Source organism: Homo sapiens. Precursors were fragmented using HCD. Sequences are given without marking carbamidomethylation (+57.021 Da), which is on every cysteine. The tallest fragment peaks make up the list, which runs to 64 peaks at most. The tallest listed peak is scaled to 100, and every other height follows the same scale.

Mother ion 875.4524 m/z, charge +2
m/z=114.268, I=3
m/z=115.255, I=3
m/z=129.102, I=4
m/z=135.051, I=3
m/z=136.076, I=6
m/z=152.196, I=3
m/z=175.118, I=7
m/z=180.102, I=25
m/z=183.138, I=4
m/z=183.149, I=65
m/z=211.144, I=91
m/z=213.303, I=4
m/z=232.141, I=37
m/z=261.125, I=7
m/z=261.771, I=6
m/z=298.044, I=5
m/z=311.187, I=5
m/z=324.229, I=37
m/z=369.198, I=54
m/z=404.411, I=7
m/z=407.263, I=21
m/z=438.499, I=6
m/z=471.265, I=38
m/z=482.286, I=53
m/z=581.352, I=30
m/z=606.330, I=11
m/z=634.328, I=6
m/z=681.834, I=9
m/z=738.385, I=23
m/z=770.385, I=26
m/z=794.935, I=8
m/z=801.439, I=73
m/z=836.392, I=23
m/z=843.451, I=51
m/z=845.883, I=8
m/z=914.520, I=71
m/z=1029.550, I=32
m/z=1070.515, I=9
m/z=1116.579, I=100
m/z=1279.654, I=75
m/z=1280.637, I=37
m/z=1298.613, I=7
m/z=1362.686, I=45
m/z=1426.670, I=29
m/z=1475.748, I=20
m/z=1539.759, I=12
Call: PLLM[+15.9949]YSDLGYVIHGR
How sure: 99%
Calculated monoisotopic mass: 1748.8920 Da
Bonds covered: 12 of 14
From protein: Ectonucleotide pyrophosphatase/phosphodiesterase family member 7 (ENPP7, Q6UWV6)
Protein positions: 329-343
Measured neutral mass: 1748.890 Da
Stretches of unproven order: P1-L2, G9-Y10
Identified fragments: 1116.579 y10; 211.144 b2; 1279.654 y11; 801.439 y7; 914.520 y8; 183.149 a2; 369.198 y3; 482.286 y4; 843.451 precursor-CH4SO^2; 1362.686 y12-CH4SO; 471.265 b4; 232.141 y2; 324.229 b3; 1029.550 y9; 581.352 y5; 1426.670 y12; 770.385 y13^2; 738.385 y13-CH4SO^2; 836.392 b7; 407.263 b4-CH4SO; 1539.759 y13; 606.330 a5; 261.125 int. LM[+15.9949]; 175.118 y1; 634.328 b5; 136.076 Imm-Y